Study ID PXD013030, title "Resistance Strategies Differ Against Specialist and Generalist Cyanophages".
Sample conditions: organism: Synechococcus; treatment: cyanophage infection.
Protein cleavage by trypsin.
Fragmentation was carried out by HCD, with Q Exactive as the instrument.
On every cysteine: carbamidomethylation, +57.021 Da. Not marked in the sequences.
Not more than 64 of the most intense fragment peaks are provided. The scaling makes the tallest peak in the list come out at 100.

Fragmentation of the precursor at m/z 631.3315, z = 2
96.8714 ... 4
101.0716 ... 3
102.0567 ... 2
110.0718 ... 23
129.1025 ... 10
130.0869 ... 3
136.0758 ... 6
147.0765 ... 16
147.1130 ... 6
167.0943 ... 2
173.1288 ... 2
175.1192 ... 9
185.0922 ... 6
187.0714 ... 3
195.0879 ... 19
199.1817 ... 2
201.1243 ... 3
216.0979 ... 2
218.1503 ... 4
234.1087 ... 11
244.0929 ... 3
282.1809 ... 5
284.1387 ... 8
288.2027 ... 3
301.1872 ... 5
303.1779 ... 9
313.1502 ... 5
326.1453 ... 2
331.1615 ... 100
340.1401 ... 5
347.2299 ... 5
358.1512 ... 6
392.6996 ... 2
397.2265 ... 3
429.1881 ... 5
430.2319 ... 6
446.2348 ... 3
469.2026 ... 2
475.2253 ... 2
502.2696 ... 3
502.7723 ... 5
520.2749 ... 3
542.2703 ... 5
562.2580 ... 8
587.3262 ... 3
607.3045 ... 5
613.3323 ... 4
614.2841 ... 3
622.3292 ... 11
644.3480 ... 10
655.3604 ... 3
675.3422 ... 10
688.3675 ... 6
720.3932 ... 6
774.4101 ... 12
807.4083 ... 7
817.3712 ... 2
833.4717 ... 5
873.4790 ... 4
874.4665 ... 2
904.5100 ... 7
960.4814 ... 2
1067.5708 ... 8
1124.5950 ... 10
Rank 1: HGYALLSSGGTAK [very high]
PTMs: none | Chemical formula: C55H88N16O18 | Theoretical neutral mass: 1260.6463 Da | Intensity explained: 35% | Bond coverage: 9 of 12 | Precursor neutral mass: 1260.648 Da | Peptide ends: one end was not made by the enzyme | Stretches of unproven order: S8-T11
Fragment annotation:
96.8714 ... 4 ?
101.0716 ... 3 ?
102.0567 ... 2 ?
110.0718 ... 23 immonium H
129.1025 ... 10 y(1)-18
130.0869 ... 3 y(1)-17
136.0758 ... 6 immonium Y
147.0765 ... 16 ?
147.1130 ... 6 y(1)
167.0943 ... 2 a(2)
173.1288 ... 2 ?
175.1192 ... 9 ?
185.0922 ... 6 ?
187.0714 ... 3 ?
195.0879 ... 19 b(2)
199.1817 ... 2 ?
201.1243 ... 3 y(2)-17
216.0979 ... 2 int. GGT
218.1503 ... 4 y(2)
234.1087 ... 11 ?
244.0929 ... 3 ?
282.1809 ... 5 ?
284.1387 ... 8 ?
288.2027 ... 3 ?
301.1872 ... 5 y(3)-18
303.1779 ... 9 ?
313.1502 ... 5 ?
326.1453 ... 2 ?
331.1615 ... 100 ?
340.1401 ... 5 b(3)-18
347.2299 ... 5 ?
358.1512 ... 6 b(3)
392.6996 ... 2 ?
397.2265 ... 3 ?
429.1881 ... 5 b(4)
430.2319 ... 6 ?
446.2348 ... 3 ?
469.2026 ... 2 ?
475.2253 ... 2 ?
502.2696 ... 3 ?
502.7723 ... 5 ?
520.2749 ... 3 y(6)
542.2703 ... 5 b(5)
562.2580 ... 8 ?
587.3262 ... 3 ?
607.3045 ... 5 y(7)
613.3323 ... 4 ?
614.2841 ... 3 ?
622.3292 ... 11 precursor-18(2+)
644.3480 ... 10 ?
655.3604 ... 3 b(6)
675.3422 ... 10 ?
688.3675 ... 6 ?
720.3932 ... 6 y(8)
774.4101 ... 12 ?
807.4083 ... 7 ?
817.3712 ... 2 ?
833.4717 ... 5 y(9)
873.4790 ... 4 ?
874.4665 ... 2 ?
904.5100 ... 7 y(10)
960.4814 ... 2 ?
1067.5708 ... 8 y(11)
1124.5950 ... 10 y(12)